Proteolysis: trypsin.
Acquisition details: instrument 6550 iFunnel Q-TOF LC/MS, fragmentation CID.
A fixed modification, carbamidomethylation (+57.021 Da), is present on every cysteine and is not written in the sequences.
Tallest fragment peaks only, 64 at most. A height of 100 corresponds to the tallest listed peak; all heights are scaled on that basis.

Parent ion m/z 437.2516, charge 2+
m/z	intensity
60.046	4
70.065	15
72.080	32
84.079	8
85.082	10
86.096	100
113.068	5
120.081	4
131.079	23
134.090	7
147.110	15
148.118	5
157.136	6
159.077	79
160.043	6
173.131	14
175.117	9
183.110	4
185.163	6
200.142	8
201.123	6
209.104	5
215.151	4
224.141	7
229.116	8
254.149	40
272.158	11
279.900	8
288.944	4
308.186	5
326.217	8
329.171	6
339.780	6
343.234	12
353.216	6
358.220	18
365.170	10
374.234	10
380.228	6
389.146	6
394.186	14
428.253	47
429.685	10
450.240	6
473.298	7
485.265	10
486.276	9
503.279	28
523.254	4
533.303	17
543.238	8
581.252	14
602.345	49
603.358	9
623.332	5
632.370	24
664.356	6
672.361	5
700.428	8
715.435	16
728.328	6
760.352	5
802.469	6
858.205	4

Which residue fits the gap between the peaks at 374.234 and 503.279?
The residue mass of glutamate (E) is 129.043, which matches the gap of 129.045.

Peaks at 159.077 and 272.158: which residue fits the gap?
The spacing of 113.081 matches leucine or isoleucine (L/I), whose residue mass is 113.084.

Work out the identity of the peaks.
immonium L/I	86.10
b2	159.08
y5	602.35
precursor-H2O²⁺	428.25
b3-H2O	254.15
immonium V	72.08
y4	503.28
a2	131.08
y6²⁺	358.22
y6	715.44
y1	147.11
b3	272.16
y4-H2O	485.27
y3	374.23
internal VE	229.12
immonium K-NH3	84.08
y7	802.47
internal SL	201.12
b4-H2O	353.22
internal SL-H2O	183.11

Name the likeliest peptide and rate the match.
ASLVEQVK (90%)